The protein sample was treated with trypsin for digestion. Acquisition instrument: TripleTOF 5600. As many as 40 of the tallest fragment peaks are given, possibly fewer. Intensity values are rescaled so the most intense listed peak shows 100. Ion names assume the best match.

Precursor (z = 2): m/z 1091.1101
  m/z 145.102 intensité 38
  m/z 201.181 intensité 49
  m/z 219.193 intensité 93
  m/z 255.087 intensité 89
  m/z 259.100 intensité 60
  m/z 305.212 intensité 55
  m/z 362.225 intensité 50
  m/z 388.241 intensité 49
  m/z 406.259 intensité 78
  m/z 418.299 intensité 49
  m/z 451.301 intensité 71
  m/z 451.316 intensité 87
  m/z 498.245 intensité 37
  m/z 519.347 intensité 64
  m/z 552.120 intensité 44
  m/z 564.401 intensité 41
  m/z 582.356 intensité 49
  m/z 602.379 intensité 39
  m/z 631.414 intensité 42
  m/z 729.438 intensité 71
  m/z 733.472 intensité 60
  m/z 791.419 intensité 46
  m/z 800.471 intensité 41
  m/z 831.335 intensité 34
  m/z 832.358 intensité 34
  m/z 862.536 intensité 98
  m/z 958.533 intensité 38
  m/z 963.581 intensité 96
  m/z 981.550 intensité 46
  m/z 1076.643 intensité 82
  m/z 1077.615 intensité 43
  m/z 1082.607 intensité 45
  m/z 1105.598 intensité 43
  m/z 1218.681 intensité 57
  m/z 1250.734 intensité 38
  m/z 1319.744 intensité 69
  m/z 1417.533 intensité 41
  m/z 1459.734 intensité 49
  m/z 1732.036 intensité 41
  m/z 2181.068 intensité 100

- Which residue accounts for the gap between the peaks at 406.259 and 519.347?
  Peak-to-peak difference 113.088; matches leucine or isoleucine (L/I), residue mass 113.084.

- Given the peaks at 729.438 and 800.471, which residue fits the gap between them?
  The observed gap, 71.033, agrees with the residue mass of alanine (A), 71.037.

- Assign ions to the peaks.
  intact tag 305.212, b1 406.259, y1 451.316, b2 519.347, y2 582.356, b3-H2O 602.379, y3 729.438, b4 733.472, y4 800.471, b5 862.536, y6 958.533, b6 963.581, b7 1076.643, p-NH3 2+ 1082.607, y7 1105.598, y8 1218.681, y9 1319.744

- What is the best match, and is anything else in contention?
  (itraq8)-TLTLETLFGTAFMK(itraq8)
Confidence: secure

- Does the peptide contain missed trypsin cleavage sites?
  None were missed.

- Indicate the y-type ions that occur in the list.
  y1, y2, y3, y4, y6, y7, y8 and y9.